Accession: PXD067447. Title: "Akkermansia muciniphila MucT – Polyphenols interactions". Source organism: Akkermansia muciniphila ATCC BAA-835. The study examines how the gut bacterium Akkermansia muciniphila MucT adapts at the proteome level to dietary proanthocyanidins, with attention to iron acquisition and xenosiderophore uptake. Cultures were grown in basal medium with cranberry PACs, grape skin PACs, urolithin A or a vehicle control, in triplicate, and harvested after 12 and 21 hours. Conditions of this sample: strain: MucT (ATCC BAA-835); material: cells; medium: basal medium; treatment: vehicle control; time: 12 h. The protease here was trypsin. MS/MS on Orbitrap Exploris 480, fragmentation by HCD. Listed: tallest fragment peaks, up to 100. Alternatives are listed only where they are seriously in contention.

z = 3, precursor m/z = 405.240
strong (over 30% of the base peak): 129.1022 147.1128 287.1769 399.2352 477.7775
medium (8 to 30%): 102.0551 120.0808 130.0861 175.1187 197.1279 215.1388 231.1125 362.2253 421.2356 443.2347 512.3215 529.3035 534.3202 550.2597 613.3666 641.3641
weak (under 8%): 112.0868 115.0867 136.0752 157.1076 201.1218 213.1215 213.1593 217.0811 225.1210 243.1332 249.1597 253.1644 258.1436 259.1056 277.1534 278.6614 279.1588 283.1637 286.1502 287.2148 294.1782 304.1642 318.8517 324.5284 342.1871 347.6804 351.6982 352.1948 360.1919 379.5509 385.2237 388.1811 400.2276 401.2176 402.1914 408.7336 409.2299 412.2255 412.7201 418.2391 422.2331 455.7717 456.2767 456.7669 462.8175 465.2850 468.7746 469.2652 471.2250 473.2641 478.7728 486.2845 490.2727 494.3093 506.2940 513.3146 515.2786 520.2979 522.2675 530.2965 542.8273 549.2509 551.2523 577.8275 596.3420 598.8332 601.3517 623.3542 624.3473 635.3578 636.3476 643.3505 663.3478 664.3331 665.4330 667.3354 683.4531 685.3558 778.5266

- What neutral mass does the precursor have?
  Evaluating 3 × (m/z − 1.00728) gives 1212.698 Da.

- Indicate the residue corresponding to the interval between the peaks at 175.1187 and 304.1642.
  The interval measures 129.0455 and matches glutamate (E), residue mass 129.0426.

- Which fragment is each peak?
  102.06 a1
112.09 immonium R-NH3
157.11 y1-H2O
175.12 y1
215.14 a2
225.12 b2-H2O
243.13 b2
278.66 y4-NH3 2+
286.15 y2-H2O
287.18 y4 2+
304.16 y2
324.53 y7 3+
351.70 y5 2+
362.23 y8 3+
399.24 precursor-H2O 3+
421.24 y6-NH3 2+
443.23 y3-NH3
455.77 b7 2+
477.78 y7-NH3 2+
486.28 y7 2+
494.31 b4-H2O
512.32 b4
520.30 b8 2+
534.32 y8-NH3 2+
542.83 y8 2+
613.37 a5
623.35 b5-H2O
624.35 b5-NH3
641.36 b5
685.36 y5-NH3

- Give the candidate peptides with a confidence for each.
  * ELIREIRER | 98%